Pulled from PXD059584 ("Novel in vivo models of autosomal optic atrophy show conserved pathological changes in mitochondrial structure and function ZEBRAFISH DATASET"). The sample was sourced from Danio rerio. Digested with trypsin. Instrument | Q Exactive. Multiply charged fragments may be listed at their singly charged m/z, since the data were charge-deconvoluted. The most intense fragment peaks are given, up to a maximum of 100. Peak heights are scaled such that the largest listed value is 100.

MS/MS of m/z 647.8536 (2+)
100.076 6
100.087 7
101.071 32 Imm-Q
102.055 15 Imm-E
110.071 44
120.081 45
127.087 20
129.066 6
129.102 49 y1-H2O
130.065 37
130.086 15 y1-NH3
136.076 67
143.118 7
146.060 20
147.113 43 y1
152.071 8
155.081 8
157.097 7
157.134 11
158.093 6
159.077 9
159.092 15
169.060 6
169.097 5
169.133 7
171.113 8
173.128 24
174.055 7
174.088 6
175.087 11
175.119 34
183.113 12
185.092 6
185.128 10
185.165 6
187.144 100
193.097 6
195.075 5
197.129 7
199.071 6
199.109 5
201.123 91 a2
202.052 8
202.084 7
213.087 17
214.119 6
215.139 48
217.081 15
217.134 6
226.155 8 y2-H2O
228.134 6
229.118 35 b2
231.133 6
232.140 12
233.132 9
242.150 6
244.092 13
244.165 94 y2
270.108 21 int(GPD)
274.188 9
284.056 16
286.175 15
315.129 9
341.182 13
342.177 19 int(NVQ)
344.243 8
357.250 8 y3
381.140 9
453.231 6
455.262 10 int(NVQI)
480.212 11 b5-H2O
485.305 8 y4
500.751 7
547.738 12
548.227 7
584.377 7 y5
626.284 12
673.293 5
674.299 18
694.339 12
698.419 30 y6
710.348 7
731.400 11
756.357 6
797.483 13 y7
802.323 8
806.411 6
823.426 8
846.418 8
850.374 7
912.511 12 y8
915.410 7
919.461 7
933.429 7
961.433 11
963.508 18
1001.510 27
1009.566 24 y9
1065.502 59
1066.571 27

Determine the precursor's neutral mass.
1293.693 Da, calculated as (m/z − 1.00728) × 2.

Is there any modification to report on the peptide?
No modifications to list.

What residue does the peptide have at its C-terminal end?
K, lysine.

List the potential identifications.
VEGPDVNVQIPK
Reliability: 0.99

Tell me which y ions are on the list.
y1, y2, y3, y4, y5, y6, y7, y8 and y9.

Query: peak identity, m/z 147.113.
Ion: y1. m/z: 147.113. Corresponds to the last residue (K), charge 1+.